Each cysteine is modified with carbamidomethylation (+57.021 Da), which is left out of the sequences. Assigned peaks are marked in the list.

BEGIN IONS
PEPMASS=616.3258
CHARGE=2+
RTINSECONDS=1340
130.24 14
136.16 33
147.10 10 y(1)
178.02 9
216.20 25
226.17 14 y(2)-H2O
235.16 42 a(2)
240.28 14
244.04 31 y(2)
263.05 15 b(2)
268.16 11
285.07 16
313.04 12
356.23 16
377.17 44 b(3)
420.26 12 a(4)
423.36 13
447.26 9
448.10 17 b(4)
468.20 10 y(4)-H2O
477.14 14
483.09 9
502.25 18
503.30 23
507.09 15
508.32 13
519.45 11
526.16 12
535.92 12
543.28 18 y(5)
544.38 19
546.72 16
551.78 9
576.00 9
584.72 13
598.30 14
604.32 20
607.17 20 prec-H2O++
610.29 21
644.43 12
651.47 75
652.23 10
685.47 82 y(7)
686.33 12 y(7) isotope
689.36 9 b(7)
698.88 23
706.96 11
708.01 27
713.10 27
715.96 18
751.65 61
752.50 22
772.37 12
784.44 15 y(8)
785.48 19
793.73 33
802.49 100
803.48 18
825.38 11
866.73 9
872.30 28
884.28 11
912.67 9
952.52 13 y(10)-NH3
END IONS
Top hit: YVNAVAAGQNPK
Certainty: 0.99
Chemical formula: C54H86N16O17 | Calculated mass: 1230.6357 Da | Error: +1.1 ppm | Matched intensity: 28% | Stretches of unproven order: Y1-V2, G8-N10

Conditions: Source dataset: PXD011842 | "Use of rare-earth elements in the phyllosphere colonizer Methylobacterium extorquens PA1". The sample analysed here came from Methylorubrum extorquens PA1. Sample conditions: strain: PA1; material: bacterial cells. Proteolytic enzyme: trypsin. Spectra from Orbitrap Fusion, fragmentation method HCD. MS2 resolution: low (0.5 m/z tolerance).